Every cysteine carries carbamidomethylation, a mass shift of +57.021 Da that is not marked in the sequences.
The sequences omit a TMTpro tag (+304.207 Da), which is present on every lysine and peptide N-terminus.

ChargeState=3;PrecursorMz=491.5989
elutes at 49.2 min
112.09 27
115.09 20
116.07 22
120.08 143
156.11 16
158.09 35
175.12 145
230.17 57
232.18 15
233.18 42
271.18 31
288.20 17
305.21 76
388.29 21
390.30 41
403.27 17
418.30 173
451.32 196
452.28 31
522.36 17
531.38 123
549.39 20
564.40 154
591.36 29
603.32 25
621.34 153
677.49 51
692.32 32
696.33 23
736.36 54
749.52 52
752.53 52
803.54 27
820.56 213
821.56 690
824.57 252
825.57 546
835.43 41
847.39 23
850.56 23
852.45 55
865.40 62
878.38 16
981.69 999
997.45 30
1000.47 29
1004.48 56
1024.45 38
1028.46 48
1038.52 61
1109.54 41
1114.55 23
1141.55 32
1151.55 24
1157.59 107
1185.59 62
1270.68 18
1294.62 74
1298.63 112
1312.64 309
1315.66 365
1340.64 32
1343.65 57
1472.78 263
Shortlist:
1. FREDEGFLR	99%
Formula: C60[13C]7H102N16[15N]2O19
Explained intensity: 23%
Backbone bonds with an ion: 7 of 8
Residues whose order the peaks leave open: E5-G6
Explained peaks: y1 = 175.12, y2 = 288.20, y5 = 621.34, y6 = 736.36, y7 = 865.40, b1 = 452.28, b4 = 852.45, b6 = 1038.52, b7 = 1185.59, y1-NH3 = 158.09, y2-NH3 = 271.18, y5-H2O = 603.32, y7-H2O = 847.39, y8-NH3 = 1004.48, b2-NH3 = 591.36, b4-NH3 = 835.43, a7 = 1157.59, p = 1472.78, immonium R-NH3 = 112.09, immonium F = 120.08, cleaved tag = 305.21

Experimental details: Organism of origin: Rattus norvegicus. The sample: material: hippocampus; time: aged (70 weeks old at start); tmt mix: ethanol gavage and water gavage rats; fraction: 21. The proteins were cleaved with trypsin. For these measurements the instrument was Q Exactive HF.